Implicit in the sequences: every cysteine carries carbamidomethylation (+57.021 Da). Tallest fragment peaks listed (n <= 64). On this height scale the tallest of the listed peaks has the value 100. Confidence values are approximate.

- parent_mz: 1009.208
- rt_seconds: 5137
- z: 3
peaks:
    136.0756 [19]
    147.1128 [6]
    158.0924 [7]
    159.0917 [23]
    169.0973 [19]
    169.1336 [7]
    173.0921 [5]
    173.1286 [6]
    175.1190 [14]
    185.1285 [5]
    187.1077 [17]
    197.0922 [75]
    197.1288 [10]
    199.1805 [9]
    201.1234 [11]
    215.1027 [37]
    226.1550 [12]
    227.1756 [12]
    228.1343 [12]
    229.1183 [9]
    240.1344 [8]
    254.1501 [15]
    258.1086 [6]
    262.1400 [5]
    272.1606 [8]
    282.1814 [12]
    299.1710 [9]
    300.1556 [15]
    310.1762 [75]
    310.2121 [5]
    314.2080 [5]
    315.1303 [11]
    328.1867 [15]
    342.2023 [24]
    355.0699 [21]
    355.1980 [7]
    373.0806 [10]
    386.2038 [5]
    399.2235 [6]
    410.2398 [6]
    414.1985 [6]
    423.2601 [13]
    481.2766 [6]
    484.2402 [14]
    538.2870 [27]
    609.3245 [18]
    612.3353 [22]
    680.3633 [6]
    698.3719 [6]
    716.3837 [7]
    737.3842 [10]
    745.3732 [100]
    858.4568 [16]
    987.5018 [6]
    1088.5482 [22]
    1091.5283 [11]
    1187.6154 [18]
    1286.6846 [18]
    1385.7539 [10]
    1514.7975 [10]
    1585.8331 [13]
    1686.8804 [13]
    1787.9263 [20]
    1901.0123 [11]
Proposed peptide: [+42.0106]-TALLDAAGVASLLTTAEVVVTEIPKEEKD
Probability: 0.99
Mods: acetylation on the N-terminus | Molecular formula: C133H225N31O48 | Calculated mass: 3024.6118 Da
Matched peaks:
745.3732 y6
310.1762 b3-H2O
197.0922 b2-H2O
215.1027 b2
538.2870 b5-H2O
342.2023 internal LLD
1088.5482 y9
612.3353 internal PKEEK
1787.9263 y16
609.3245 b6-H2O
1286.6846 y11
1187.6154 y10
187.1077 a2
858.4568 y7
328.1867 b3
254.1501 internal ASL-H2O
300.1556 internal LDA
484.2402 internal PKEE
423.2601 b4-H2O
1585.8331 y14
1686.8804 y15
227.1756 internal LL
228.1343 internal AGV
226.1550 internal PK
1901.0123 y17
315.1303 internal DAAG
201.1234 internal SL
1385.7539 y12
1514.7975 y13
737.3842 b8-H2O
199.1805 internal LL-CO
229.1183 internal LD
299.1710 internal AAGV
272.1606 internal ASL
355.1980 internal PKE
680.3633 b7-H2O
987.5018 y8
258.1086 internal DAA
173.1286 internal SL-CO
698.3719 b7
399.2235 internal AEVV
262.1400 y2
185.1285 internal AL
173.0921 internal TA
314.2080 internal SLL

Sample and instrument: Sample organism: Homo sapiens. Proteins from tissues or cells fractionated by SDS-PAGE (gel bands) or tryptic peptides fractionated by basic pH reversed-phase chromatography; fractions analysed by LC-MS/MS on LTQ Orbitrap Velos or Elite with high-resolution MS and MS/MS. Conditions of this sample: clinical group: histologically normal; time: fetal; material: heart; extract: SDS-PAGE gel protein fractionation; method: gel fractionation, LTQ Orbitrap Velos; fraction: 14. Which fragmentation method? HCD.